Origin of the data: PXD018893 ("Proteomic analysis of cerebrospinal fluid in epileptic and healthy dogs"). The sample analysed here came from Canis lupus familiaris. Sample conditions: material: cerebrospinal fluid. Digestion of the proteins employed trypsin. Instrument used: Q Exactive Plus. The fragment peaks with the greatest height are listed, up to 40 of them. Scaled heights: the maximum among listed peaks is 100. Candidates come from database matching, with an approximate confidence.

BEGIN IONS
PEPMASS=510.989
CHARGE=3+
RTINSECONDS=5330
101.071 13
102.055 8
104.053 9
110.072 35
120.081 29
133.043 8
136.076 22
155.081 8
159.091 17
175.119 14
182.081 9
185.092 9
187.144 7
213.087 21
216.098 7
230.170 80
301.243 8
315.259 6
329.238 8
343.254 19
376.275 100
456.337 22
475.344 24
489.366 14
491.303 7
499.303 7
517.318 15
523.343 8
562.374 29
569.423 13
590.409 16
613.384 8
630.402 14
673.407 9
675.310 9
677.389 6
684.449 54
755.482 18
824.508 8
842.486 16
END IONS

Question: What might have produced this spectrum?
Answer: (+229.16)-VSTLPDVTLK(+229.16)
Assignment confidence: secure

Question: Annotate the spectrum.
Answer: y1+ at 376.275, intact tag at 230.170, b6+ at 842.486, y3+ at 590.409, b3+ at 517.318, b4+ at 630.402, a1+ at 301.243, b1+ at 329.238, b3-H2O+ at 499.303

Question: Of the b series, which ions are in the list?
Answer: b1, b3, b4 and b6.

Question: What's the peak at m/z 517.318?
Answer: Peak m/z 517.318 -> b3+: the first 3 residues (VST), charge 1+.